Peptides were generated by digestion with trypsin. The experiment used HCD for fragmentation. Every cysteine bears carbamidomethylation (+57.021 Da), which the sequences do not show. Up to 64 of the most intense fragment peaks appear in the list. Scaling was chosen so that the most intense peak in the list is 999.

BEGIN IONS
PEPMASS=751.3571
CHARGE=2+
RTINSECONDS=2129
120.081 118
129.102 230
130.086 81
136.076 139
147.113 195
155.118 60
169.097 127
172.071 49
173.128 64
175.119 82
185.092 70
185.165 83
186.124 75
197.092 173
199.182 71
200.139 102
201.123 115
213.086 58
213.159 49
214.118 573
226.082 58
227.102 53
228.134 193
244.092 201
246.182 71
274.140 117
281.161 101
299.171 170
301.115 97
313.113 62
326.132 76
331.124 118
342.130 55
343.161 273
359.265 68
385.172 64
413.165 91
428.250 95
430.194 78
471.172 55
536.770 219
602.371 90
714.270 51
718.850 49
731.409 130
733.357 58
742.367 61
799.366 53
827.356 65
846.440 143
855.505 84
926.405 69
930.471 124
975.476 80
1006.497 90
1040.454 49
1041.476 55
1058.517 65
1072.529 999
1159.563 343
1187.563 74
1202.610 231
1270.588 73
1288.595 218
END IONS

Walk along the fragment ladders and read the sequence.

The 2+ precursor at m/z 751.3571 corresponds to a neutral mass of 1500.700 Da.

With water plus a proton (19.018) as the starting point, the y ladder from the C-terminus reads:
y1 147.113: +128.095 = K
y2 246.182: +99.069 = V
y3 359.265: +113.083 = L/I
y5 602.371: +243.106 = a gap, perhaps D + K, or G + W
y6 731.409: +129.038 = E
y7 846.440: +115.031 = D
y8 975.476: +129.036 = E
y9 1072.529: +97.053 = P
y10 1159.563: +87.034 = S
y11 1288.595: +129.032 = E
Gap between the last y ion and the whole peptide (MH+): 213.11 = a gap, perhaps G + R, or N + V

b series, N-terminal end first, starting from the mass of a proton (1.007):
b2 214.118: +213.111 = a gap, perhaps G + R, or N + V
b3 343.161: +129.043 = E
b4 430.194: +87.033 = S

Combined: (213.111 Da)ESPEDE(243.106 Da)LVK. These steps give only the mass of each gap. L stands for leucine or isoleucine, which have the same mass.

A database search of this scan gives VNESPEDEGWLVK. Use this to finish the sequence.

- VN: calculated 213.111, observed 213.111
- GW: calculated 243.101, observed 243.106
Whole peptide: calculated 1500.710 Da, measured 1500.700.

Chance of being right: 90%
Assignments:
- y1-H2O, 129.10
- y1-NH3, 130.09
- y1, 147.11
- internal SP, 185.09
- internal LV-CO, 185.17
- a2, 186.12
- b2-NH3, 197.09
- internal LV, 213.16
- b2, 214.12
- internal NE-H2O, 226.08
- internal PE, 227.10
- internal NE, 244.09
- y2, 246.18
- internal NES-H2O, 313.11
- b3-NH3, 326.13
- internal NES, 331.12
- internal PED, 342.13
- b3, 343.16
- y3, 359.27
- b4-NH3, 413.17
- b4, 430.19
- internal PEDE, 471.17
- y9++, 536.77
- y5, 602.37
- internal PEDEGW, 714.27
- y6, 731.41
- prec-H2O++, 742.37
- y7, 846.44
- y8, 975.48
- y9, 1072.53
- y10, 1159.56
- y11-H2O, 1270.59
- y11, 1288.60